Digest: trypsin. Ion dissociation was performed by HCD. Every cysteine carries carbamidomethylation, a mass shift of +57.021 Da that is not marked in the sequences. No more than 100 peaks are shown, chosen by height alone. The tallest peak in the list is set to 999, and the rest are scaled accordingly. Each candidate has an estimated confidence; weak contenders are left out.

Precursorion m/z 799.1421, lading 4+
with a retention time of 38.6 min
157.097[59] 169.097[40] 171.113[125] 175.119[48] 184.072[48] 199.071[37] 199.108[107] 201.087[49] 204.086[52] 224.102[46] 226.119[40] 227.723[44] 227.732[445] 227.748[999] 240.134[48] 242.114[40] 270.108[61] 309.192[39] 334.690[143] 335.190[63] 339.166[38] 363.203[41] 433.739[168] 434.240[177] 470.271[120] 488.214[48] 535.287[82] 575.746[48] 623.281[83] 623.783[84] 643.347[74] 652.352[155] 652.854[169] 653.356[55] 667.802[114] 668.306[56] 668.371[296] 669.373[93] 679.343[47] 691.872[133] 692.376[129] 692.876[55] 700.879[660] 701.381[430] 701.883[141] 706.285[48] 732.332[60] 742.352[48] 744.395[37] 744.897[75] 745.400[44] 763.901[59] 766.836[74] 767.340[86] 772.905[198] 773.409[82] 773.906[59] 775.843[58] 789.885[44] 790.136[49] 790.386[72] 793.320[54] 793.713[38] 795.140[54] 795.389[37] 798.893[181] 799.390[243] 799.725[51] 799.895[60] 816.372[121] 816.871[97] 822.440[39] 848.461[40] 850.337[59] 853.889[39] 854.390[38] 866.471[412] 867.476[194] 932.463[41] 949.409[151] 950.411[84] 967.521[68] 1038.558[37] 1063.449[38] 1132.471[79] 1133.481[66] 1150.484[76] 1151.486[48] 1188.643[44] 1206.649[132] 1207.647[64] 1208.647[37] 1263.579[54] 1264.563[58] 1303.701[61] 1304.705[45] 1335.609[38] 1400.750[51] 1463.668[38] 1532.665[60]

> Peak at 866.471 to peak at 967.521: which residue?
The observed gap, 101.050, agrees with the residue mass of threonine (T), 101.048.

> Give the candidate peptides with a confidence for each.
SPGAFDMSGVGGSLAESVGSPPPAATPTPTPPTR (prob. 0.98)

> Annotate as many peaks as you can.
700.879 y14^2, 701.381 y14^2 isotope, 866.471 y8, 668.371 y6, 772.905 y16^2, 867.476 y8 isotope, 434.240 int(PPPAA), 652.854 y13^2 isotope, 433.739 y8^2, 652.352 y13^2, 949.409 b10, 334.690 y6^2, 701.883 y14^2 2nd isotope, 691.872 y14-18^2, 1206.649 y12, 692.376 y14-18^2 isotope, 171.113 int(TP-28), 470.271 y4, 199.108 int(TP), 669.373 y6 isotope, 950.411 b10 isotope, 535.287 int(PPPAAT), 773.409 y16^2 isotope, 1132.471 b13-18, 1150.484 b13, 643.347 y13-18^2, 967.521 y9, 1133.481 b13-18 isotope, 1207.647 y12 isotope, 335.190 y6^2 isotope, 1303.701 y13, 1532.665 b17-18, 850.337 b9, 763.901 y16-18^2, 773.906 y16^2 2nd isotope, 157.097 a2, 653.356 y13^2 2nd isotope, 692.876 y14-18^2 2nd isotope, 793.320 b8, 1263.579 b14, 1400.750 y14, 201.087 int(AE), 240.134 int(PAA), 706.285 b7, 1151.486 b13 isotope, 175.119 y1, 488.214 int(PGAFD), 224.102 b3-18, 1304.705 y13 isotope, 1188.643 y12-18, 363.203 int(PPPA), 169.097 int(PA), 242.114 b3, 226.119 int(PGA), 848.461 y8-18, 822.440 y17^2, 1063.449 b12, 339.166 int(GSPP), 1208.647 y12 2nd isotope, 744.395 y15^2, 1038.558 y10